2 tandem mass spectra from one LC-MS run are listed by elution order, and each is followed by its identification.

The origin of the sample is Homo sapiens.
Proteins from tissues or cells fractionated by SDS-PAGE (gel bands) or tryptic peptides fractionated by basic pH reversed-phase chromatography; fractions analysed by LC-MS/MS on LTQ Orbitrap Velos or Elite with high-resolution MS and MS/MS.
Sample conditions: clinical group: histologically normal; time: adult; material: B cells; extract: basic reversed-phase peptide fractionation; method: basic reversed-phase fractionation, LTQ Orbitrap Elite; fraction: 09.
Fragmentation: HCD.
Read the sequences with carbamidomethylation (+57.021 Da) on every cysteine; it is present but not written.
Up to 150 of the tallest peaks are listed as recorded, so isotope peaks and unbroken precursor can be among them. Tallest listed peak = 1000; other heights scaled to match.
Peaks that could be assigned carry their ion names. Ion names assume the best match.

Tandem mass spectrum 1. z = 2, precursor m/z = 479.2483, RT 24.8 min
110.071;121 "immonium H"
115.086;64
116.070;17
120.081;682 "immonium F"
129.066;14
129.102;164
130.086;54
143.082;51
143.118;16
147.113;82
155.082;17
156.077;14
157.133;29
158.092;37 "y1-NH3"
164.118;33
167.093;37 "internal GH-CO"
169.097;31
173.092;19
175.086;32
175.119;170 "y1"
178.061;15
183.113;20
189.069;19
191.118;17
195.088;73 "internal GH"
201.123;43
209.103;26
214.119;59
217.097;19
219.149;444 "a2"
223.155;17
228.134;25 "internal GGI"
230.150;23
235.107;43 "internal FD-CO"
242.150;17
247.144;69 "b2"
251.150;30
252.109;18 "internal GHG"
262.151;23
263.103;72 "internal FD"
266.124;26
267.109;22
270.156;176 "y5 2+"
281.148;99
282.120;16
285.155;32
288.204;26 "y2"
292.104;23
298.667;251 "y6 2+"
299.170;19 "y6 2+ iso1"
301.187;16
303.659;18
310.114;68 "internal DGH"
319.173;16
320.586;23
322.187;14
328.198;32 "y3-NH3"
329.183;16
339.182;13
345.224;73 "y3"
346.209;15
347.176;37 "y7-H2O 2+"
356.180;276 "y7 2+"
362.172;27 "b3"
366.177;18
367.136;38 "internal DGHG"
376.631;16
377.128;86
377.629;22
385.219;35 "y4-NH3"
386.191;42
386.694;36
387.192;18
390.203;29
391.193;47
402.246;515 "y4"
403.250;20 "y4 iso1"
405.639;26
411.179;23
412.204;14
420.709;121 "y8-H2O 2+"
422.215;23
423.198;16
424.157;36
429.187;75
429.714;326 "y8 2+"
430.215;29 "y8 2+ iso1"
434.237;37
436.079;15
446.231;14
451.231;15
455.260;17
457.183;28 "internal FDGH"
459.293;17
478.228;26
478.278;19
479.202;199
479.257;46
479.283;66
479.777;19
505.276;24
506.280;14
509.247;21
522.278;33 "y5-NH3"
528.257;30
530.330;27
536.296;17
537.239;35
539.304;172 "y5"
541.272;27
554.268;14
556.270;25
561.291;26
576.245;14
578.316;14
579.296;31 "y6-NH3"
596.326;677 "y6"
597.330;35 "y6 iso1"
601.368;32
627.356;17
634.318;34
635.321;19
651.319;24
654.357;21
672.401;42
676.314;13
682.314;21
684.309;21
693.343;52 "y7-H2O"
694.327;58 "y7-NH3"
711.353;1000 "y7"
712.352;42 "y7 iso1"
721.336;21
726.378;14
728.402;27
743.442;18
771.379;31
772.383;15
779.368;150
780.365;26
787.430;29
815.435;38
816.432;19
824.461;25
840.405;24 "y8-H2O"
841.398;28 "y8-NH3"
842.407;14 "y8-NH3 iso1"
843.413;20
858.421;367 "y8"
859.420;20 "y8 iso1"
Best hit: VFDGHGGIR - firm, 99%
Calculated monoisotopic mass: 956.4828 Da
Intensity explained: 66%
Measured neutral mass: 956.482 Da

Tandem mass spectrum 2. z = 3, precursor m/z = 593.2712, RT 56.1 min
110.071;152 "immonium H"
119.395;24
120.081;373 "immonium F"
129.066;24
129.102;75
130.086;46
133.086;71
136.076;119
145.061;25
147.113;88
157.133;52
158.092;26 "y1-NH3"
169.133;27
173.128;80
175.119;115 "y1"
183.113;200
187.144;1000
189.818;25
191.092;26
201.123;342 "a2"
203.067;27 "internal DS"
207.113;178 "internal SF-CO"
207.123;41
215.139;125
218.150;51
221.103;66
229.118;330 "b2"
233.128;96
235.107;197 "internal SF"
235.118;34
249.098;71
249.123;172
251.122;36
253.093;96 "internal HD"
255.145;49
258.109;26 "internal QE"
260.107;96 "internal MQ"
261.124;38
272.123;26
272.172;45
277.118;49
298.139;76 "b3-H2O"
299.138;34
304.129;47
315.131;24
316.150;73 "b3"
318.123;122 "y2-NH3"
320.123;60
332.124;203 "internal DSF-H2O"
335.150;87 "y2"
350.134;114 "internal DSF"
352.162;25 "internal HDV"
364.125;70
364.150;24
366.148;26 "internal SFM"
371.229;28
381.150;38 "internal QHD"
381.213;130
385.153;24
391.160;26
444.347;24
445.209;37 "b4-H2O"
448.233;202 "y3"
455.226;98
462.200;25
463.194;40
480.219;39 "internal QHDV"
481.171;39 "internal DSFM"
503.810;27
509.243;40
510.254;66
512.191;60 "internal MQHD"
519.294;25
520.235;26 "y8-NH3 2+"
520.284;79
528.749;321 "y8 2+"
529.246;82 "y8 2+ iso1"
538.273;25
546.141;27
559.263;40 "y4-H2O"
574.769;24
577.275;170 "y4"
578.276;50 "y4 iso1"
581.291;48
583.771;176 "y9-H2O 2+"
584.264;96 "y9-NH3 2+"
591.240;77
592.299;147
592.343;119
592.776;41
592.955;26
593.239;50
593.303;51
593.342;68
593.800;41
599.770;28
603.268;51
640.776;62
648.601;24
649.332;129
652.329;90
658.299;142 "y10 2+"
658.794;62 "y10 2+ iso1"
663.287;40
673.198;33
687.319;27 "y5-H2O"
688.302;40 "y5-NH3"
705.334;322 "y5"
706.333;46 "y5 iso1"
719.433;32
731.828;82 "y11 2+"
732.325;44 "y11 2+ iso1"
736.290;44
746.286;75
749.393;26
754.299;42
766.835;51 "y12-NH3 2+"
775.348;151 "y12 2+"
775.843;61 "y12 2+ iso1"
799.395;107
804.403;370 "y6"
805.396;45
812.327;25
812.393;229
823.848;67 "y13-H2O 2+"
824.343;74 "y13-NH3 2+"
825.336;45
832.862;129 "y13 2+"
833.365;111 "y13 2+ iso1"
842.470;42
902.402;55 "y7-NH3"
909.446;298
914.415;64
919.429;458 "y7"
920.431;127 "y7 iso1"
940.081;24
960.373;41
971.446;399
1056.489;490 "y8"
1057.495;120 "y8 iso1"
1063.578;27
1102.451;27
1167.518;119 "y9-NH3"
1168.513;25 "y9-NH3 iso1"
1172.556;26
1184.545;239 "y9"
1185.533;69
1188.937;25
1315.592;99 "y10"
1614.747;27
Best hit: LDSFMQHDVQELCR - firm, 99%
Calculated monoisotopic mass: 1776.7923 Da
Intensity explained: 53%
Measured neutral mass: 1776.792 Da